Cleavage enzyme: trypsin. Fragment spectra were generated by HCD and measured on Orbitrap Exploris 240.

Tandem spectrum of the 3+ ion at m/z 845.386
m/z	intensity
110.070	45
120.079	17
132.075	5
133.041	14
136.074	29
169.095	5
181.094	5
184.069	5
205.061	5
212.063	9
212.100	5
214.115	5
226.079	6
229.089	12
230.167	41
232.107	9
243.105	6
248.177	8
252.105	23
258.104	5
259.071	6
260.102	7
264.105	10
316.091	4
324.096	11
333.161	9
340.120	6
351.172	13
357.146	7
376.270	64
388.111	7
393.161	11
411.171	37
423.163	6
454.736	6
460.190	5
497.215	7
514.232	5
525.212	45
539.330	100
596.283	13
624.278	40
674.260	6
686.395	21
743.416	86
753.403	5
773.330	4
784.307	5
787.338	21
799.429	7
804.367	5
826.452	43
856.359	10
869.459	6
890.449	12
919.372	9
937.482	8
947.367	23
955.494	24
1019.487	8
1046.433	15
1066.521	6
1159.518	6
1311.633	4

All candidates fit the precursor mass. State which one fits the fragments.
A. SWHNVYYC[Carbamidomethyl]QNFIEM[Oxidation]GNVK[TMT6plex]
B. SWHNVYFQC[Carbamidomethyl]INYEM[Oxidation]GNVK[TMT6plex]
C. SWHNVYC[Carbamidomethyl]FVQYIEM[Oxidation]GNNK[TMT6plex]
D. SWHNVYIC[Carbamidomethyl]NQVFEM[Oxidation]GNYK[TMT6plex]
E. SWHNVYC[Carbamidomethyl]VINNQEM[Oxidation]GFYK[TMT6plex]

The answer is E.

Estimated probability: 0.99
Interpreted peaks:
| m/z | ion |
|---|---|
| 376.270 | y1 |
| 539.330 | y2 |
| 686.395 | y3 |
| 743.416 | y4 |
| 890.449 | y5 |
| 1019.487 | y6 |
| 411.171 | b3 |
| 525.212 | b4 |
| 624.278 | b5 |
| 787.338 | b6 |
| 947.367 | b7 |
| 1046.433 | b8 |
| 1159.518 | b9 |
| 826.452 | y5-CH4SO |
| 955.494 | y6-CH4SO |
| 1311.633 | y9-CH4SO |
| 393.161 | b3-H2O |
| 497.215 | a4 |
| 596.283 | a5 |
| 919.372 | a7 |
| 205.061 | int. M[Oxidation]G |
| 214.115 | int. NV |
| 229.089 | int. NN |
| 232.107 | int. C[Carbamidomethyl]V-CO |
| 243.105 | int. NQ |
| 252.105 | int. HN |
| 258.104 | int. QE |
| 260.102 | int. C[Carbamidomethyl]V |
| 324.096 | int. YC[Carbamidomethyl] |
| 351.172 | int. HNV |
| 357.146 | int. NNQ |
| 423.163 | int. VYC[Carbamidomethyl] |
| 514.232 | int. HNVY |
| 110.070 | H immonium |
| 120.079 | F immonium |
| 133.041 | C(cam) immonium |
| 136.074 | Y immonium |
| 230.167 | cleaved tag |